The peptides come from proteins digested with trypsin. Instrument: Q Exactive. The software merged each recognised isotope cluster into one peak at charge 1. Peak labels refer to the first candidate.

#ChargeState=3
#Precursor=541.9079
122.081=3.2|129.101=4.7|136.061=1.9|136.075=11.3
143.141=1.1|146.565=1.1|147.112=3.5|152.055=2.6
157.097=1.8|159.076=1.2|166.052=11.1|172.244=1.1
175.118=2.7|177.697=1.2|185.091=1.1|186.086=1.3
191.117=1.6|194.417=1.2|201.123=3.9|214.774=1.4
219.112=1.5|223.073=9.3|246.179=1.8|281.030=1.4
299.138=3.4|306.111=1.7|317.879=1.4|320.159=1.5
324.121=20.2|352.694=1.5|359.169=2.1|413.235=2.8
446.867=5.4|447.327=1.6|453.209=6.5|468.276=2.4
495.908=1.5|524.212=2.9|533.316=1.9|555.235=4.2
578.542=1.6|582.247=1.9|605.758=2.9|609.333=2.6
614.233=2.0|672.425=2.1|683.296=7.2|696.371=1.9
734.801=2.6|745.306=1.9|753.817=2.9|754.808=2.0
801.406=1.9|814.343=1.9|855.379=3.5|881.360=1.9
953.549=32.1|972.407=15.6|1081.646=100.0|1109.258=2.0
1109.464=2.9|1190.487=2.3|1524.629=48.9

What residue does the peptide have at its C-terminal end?
R (arginine).

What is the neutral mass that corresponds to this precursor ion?
A neutral mass of 1622.702 Da follows from (m/z − 1.00728) × 3.

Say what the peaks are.
129.101 a2; 136.075 imm Y; 157.097 b2; 175.118 y1; 453.209 y3; 555.235 y9^2; 582.247 y4; 605.758 y10^2; 683.296 y5; 753.817 y13-H2O^2; 814.343 y6; 972.407 y8; 1109.464 y9; 1524.629 y13

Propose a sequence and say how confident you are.
VGQETHSAMTEYDR, 99%

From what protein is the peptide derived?
Large ribosomal subunit protein uL3y (ARP2, P22738), residues 291 to 304; it is shared, with other genes numbering 5.